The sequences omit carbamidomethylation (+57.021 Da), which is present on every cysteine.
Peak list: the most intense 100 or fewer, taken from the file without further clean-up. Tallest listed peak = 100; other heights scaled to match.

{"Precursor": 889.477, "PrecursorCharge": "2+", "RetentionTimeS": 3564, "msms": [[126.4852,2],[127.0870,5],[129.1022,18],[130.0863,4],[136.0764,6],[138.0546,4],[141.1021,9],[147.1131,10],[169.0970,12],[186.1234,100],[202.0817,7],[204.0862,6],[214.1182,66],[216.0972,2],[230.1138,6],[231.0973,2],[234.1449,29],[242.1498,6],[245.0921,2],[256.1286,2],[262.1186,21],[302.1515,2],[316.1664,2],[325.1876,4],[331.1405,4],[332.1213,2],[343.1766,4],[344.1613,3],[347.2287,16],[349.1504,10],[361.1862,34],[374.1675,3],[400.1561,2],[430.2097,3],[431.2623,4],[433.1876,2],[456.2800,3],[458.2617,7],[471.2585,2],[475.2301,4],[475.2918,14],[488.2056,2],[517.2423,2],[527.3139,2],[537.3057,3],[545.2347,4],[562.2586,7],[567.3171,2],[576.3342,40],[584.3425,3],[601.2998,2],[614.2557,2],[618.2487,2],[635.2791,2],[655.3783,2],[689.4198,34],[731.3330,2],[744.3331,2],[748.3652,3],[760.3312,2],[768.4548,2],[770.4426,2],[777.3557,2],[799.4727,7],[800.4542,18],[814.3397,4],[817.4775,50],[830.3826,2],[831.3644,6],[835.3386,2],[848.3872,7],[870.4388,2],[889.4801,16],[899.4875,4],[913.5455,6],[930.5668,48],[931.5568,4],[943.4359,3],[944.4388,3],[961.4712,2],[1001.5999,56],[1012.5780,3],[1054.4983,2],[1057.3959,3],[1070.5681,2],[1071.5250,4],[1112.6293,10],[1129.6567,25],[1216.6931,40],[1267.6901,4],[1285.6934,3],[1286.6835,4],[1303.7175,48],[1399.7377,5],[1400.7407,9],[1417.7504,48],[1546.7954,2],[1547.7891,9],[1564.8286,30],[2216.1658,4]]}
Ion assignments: [(147.1131, "y1"), (234.1449, "y2"), (347.2287, "y3"), (475.2918, "y4"), (576.3342, "y5"), (689.4198, "y6"), (817.4775, "y7"), (930.5668, "y8"), (1001.5999, "y9"), (1129.6567, "y10"), (1216.6931, "y11"), (1303.7175, "y12"), (1417.7504, "y13"), (1564.8286, "y14"), (214.1182, "b2"), (361.1862, "b3"), (475.2301, "b4"), (562.2586, "b5"), (777.3557, "b7"), (848.3872, "b8"), (961.4712, "b9"), (129.1022, "y1-H2O"), (130.0863, "y1-NH3"), (458.2617, "y4-NH3"), (799.4727, "y7-H2O"), (800.4542, "y7-NH3"), (913.5455, "y8-NH3"), (1112.6293, "y10-NH3"), (1285.6934, "y12-H2O"), (1286.6835, "y12-NH3"), (1399.7377, "y13-H2O"), (1400.7407, "y13-NH3"), (1547.7891, "y14-NH3"), (343.1766, "b3-H2O"), (344.1613, "b3-NH3"), (545.2347, "b5-NH3"), (760.3312, "b7-NH3"), (830.3826, "b8-H2O"), (831.3644, "b8-NH3"), (1071.5250, "b10-H2O"), (186.1234, "a2"), (889.4801, "p++"), (202.0817, "internal NS"), (216.0972, "internal SQ"), (230.1138, "internal TQ"), (242.1498, "internal IQ"), (262.1186, "internal FN"), (331.1405, "internal FNS-H2O"), (349.1504, "internal FNS"), (374.1675, "internal SSQA"), (456.2800, "internal IQLT"), (471.2585, "internal QLTQ")]
Top hit: NVFNSSQAIQLTQISK (0.99)
Theoretical neutral mass: 1776.9370 Da
Backbone bonds with an ion: 14 of 15
Observed mass: 1776.939 Da

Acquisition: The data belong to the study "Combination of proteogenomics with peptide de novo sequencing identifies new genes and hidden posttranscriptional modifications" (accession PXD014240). The sample was sourced from Sordaria macrospora. Proteolytic enzyme: trypsin.